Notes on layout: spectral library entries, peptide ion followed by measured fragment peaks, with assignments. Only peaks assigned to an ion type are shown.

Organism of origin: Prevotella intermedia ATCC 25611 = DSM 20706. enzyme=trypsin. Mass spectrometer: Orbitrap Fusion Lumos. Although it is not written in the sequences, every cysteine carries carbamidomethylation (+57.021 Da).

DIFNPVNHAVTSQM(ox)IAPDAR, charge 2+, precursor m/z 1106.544
120.081		138 <F immonium>
169.134		57 <int. PV-CO>
175.119		107 <y1>
197.129		34 <int. PV>
201.124		228 <a2>
212.103		33 <int. NP>
229.118		274 <b2>
234.124		42 <int. FN-CO>
246.156		999 <y2>
252.109		52 <int. NH>
262.119		192 <int. FN>
311.172		222 <int. NPV>
323.147		55 <int. NHA>
376.187		188 <b3>
422.216		40 <int. VNHA>
425.215		34 <int. NPVN>
441.211		104 <y4-NH3>
448.231		69 <int. PVNH>
458.237		423 <y4>
490.231		186 <b4>
519.269		111 <int. PVNHA>
529.274		282 <y5>
570.257		65 <b5-NH3>
587.284		104 <b5>
618.337		83 <int. PVNHAV>
642.357		88 <y6>
669.327		71 <b6-NH3>
674.853		30 <y13-CH4SO 2+>
686.352		51 <b6>
706.852		43 <y13 2+>
725.395		94 <y7-CH4SO>
731.875		43 <y14-CH4SO 2+>
732.377		48 <y14-CH4SO 2+ isotope>
763.874		44 <y14 2+>
783.369		32 <b7-NH3>
789.395		42 <y7>
800.396		36 <b7>
829.936		268 <y16-CH4SO 2+>
861.935		264 <y16 2+>
886.958		77 <y17-CH4SO 2+>
909.459		77 <a8>
917.453		48 <y8>
918.957		61 <y17 2+>
919.456		81 <y17 2+ isotope>
920.434		48 <b8-NH3>
937.455		204 <b8>
940.486		152 <y9-CH4SO>
960.491		59 <y18-CH4SO 2+>
980.496		45 <a9>
991.468		50 <b9-NH3>
992.483		61 <y18 2+>
1004.485		104 <y9>
1008.493		206 <b9>
1041.534		364 <y10-CH4SO>
1074.547		454 <prec-CH4SO 2+>
1090.530		48 <b10-NH3>
1097.542		33 <prec-H2O 2+>
1098.036		112 <prec-NH3 2+>
1140.602		335 <y11-CH4SO>
1204.601		203 <y11>
1208.606		37 <b11>
1211.640		397 <y12-CH4SO>
1275.638		233 <y12>
1348.698		299 <y13-CH4SO>
1412.696		152 <y13>
1462.741		272 <y14-CH4SO>
1526.741		135 <y14>
1561.811		52 <y15-CH4SO>
1625.809		31 <y15>
1658.863		155 <y16-CH4SO>
1690.857		33 <b16-CH4SO>
1722.861		63 <y16>
1902.936		36 <b18-CH4SO>
Assignment confidence: almost certain

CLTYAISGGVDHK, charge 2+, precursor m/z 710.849
246.127		999 <a2>
274.122		472 <b2>
284.172		284 <y2>
357.161		264 <b3-H2O>
375.170		335 <b3>
399.200		207 <y3>
612.314		186 <y6>
699.343		527 <y7>
812.425		357 <y8>
883.467		536 <y9>
1046.528		468 <y10>
1147.575		438 <y11>
Assignment confidence: almost certain

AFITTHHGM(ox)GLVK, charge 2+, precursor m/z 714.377
110.071		49 <H immonium>
120.081		202 <F immonium>
129.102		231 <y1-H2O>
130.086		210 <y1-NH3>
147.113		445 <y1>
191.118		723 <a2>
219.113		999 <b2>
246.181		385 <y2>
332.197		196 <b3>
340.164		101 <int. TTH>
415.232		88 <b4-H2O>
416.286		134 <y4>
433.245		196 <b4>
498.262		146 <y9 2+>
516.281		124 <b5-H2O>
516.785		175 <y10-CH4SO 2+>
517.284		190 <y10-CH4SO 2+ isotope>
535.248		261 <b10 2+>
548.784		122 <y10 2+>
556.347		270 <y6-CH4SO>
573.325		106 <y11-CH4SO 2+>
573.827		137 <y11-CH4SO 2+ isotope>
591.790		242 <b11 2+>
605.324		146 <y11 2+>
605.825		191 <y11 2+ isotope>
620.344		238 <y6>
682.378		737 <prec-CH4SO 2+>
682.880		800 <prec-CH4SO 2+ isotope>
693.404		430 <y7-CH4SO>
757.401		458 <y7>
780.411		101 <a7>
808.409		142 <b7>
830.461		296 <y8-CH4SO>
894.462		263 <y8>
895.464		284 <y8 isotope>
931.513		240 <y9-CH4SO>
995.508		203 <y9>
1032.560		372 <y10-CH4SO>
1096.557		249 <y10>
1118.573		138 <b11-CH4SO>
1182.569		105 <b11>
1217.647		91 <b12-CH4SO>
Assignment confidence: almost certain

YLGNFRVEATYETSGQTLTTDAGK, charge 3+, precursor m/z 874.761
120.081		183 <F immonium>
129.102		443 <y1-H2O>
130.086		96 <y1-NH3>
136.076		999 <Y immonium>
145.060		59 <int. SG>
147.113		222 <y1>
171.113		107 <int. LG>
186.087		106 <int. GQ>
186.124		65 <y2-H2O>
187.144		64 <int. TL-CO>
197.128		76 <int. TL-H2O>
201.087		134 <int. EA>
204.135		137 <y2>
215.139		63 <int. TL>
237.123		96 <y5-H2O 2+>
244.093		55 <int. DAG>
249.160		417 <a2>
265.118		159 <int. TY>
273.119		55 <int. SGQ>
275.172		282 <y3>
277.154		96 <b2>
293.113		144 <int. YE>
390.199		193 <y4>
473.237		65 <y5-H2O>
491.247		276 <y5>
567.288		59 <b10-H2O 2+>
592.294		545 <y6>
705.378		315 <y7>
806.424		358 <y8>
917.462		87 <y9-NH3>
979.498		194 <b8>
991.503		292 <y10>
1050.536		197 <b9>
1078.537		358 <y11>
1123.596		88 <a10>
1124.597		102 <a10 isotope>
1133.573		242 <b10-H2O>
1151.585		427 <b10>
1164.560		70 <y22-H2O 2+>
1165.062		111 <y22-H2O 2+ isotope>
1173.567		80 <y22 2+>
1174.072		128 <y22 2+ isotope>
1179.584		259 <y12>
1286.655		135 <a11>
1290.607		98 <y13-H2O>
1308.627		100 <y13>
1314.648		186 <b11>
1315.642		192 <b11 isotope>
1415.686		142 <a12>
1443.689		230 <b12>
1544.735		66 <b13>
Assignment confidence: almost certain